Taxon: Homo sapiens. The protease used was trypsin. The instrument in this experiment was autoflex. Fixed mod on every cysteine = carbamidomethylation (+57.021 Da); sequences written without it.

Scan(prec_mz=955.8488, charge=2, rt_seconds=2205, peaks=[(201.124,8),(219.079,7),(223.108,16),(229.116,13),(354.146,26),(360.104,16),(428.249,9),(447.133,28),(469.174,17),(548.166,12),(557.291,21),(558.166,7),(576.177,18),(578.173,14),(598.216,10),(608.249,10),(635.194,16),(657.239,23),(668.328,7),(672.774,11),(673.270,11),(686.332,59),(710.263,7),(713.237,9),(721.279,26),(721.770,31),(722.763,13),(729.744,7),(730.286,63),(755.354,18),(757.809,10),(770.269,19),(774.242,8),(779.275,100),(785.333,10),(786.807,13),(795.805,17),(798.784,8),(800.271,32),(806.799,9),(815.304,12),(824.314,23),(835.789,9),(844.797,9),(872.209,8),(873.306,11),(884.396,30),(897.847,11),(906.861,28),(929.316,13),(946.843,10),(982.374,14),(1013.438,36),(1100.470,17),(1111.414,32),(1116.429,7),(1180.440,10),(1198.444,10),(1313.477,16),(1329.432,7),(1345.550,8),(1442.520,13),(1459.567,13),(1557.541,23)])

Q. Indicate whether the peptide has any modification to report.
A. Yes, it carries phosphorylation on S7.

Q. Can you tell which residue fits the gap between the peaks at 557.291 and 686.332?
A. gap=129.041; residue=glutamate (E); residue mass=129.043

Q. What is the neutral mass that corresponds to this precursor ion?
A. 1909.683 Da, the result of (m/z minus 1.00728) times 2.

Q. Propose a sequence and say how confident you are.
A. VEAKEES(+79.97)EESDEDMGF (confidence 0.99)

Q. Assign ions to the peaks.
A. y2 223.108 | y3 354.146 | y4 469.174 | y5 598.216 | y6 713.237 | y7 800.271 | y8 929.316 | b2 229.116 | b4 428.249 | b5 557.291 | b6 686.332 | b8 982.374 | b9 1111.414 | b10 1198.444 | b11 1313.477 | b11²⁺ 657.239 | b12 1442.520 | b12²⁺ 721.770 | b13 1557.541 | b13²⁺ 779.275 | b14²⁺ 844.797 | b15²⁺ 873.306 | b6-H2O 668.328 | b7-H3PO4 755.354 | b8-H3PO4 884.396 | b9-H3PO4 1013.438 | b10-H3PO4 1100.470 | b10-H2O 1180.440 | b11-H3PO4²⁺ 608.249 | b12-H3PO4²⁺ 672.774 | b13-H3PO4 1459.567 | b13-H3PO4²⁺ 730.286 | b13-H2O²⁺ 770.269 | b14-H3PO4²⁺ 795.805 | b14-H2O²⁺ 835.789 | b15-H3PO4²⁺ 824.314 | a2 201.124 | p-H3PO4²⁺ 906.861 | p-H2O²⁺ 946.843 | DED internal 360.104 | SDED internal 447.133 | b12-H3PO4²⁺ 13C 673.270

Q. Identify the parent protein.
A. Putative ribosomal protein uL10-like (RPLP0P6, Q8NHW5), residues 298 to 313; it is shared, with other genes numbering 1.

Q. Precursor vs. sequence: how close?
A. From the calculated m/z, 955.8479, an error of +0.9 ppm follows.

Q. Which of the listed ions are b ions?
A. b2, b4, b5, b6, b8, b9, b10, b11, b12, b13, b14 and b15.